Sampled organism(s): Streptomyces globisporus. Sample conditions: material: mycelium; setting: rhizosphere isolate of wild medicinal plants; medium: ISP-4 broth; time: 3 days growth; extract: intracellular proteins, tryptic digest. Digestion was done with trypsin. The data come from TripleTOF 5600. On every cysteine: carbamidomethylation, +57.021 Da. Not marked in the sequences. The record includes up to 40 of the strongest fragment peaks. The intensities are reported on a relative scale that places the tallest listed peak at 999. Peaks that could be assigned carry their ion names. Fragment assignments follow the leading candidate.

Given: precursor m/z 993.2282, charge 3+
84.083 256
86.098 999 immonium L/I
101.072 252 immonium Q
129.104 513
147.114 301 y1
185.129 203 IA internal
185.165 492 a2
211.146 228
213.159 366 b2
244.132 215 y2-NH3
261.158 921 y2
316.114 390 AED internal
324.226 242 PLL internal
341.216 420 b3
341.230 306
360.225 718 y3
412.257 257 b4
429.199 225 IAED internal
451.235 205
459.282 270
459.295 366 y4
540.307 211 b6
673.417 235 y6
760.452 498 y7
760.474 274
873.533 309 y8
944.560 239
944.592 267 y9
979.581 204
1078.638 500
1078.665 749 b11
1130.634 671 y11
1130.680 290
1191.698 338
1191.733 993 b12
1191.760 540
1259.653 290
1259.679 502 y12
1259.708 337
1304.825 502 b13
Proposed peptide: VIQAGASKPLLIIAEDVEGEALSTLVVNK - 99%
Error: -4.0 ppm | Share of listed intensity explained: 70% | From protein: Chaperonin GroEL (groEL, A0ABN8UUR1) | Measured neutral mass: 2976.663 Da | Stretches of unproven order: V1-I2, G5-A6, S7-L11, A14-V17, G19-E20, T24-L25